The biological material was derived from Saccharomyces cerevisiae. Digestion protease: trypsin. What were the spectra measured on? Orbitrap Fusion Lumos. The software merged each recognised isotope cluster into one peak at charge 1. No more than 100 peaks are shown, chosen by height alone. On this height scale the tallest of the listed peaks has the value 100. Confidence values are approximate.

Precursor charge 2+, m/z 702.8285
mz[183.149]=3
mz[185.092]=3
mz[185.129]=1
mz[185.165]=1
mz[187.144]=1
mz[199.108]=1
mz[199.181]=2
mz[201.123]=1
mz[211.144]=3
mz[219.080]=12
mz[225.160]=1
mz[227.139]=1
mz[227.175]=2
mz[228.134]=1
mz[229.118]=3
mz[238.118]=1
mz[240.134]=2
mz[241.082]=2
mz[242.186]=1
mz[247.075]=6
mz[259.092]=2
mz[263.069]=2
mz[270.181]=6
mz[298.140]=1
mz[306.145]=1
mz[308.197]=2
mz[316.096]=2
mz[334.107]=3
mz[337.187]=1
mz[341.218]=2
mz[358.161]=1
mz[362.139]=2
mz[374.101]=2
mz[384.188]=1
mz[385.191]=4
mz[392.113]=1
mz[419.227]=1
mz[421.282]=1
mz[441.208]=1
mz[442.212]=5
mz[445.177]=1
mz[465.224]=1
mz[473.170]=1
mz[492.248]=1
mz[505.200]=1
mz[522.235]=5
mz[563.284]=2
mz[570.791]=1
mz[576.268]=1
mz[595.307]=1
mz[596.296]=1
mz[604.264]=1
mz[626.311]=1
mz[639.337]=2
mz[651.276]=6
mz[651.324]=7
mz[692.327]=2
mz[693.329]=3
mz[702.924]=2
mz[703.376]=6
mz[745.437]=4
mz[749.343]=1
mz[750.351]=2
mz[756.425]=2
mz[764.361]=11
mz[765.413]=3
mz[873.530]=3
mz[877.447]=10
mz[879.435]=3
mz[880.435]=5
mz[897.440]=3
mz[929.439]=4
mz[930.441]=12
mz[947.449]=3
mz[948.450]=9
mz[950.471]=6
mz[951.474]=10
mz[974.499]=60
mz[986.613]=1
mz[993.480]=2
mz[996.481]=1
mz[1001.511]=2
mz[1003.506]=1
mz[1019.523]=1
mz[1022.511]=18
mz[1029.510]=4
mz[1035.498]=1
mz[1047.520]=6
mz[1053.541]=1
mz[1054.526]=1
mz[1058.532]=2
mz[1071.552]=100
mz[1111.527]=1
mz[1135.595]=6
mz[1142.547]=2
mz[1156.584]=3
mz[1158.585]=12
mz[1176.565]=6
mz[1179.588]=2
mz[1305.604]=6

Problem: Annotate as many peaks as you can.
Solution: [(522.24, "y4"), (651.28, "y5"), (764.36, "y6"), (877.45, "y7"), (974.50, "y8"), (1071.55, "y9"), (1158.59, "y10"), (247.08, "b2"), (334.11, "b3"), (1053.54, "y9-H2O"), (1054.53, "y9-NH3"), (570.79, "y10-H2O^2"), (316.10, "b3-H2O"), (219.08, "a2"), (183.15, "int. PL-CO"), (185.09, "int. SP"), (199.18, "int. LL-CO"), (211.14, "int. PL"), (227.18, "int. LL"), (308.20, "int. PPL"), (362.14, "int. ETM"), (421.28, "int. PPLL")]

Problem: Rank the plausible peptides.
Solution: DMSPPLLETMDR
Reliability: firm
Not ruled out: none

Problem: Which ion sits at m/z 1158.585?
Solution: Assignment for m/z 1158.585: y10, i.e. the last 10 residues (SPPLLETMDR), charge 1+.

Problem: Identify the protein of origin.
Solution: Acetyl-CoA carboxylase, mitochondrial (HFA1, P32874), residues 1860 to 1871.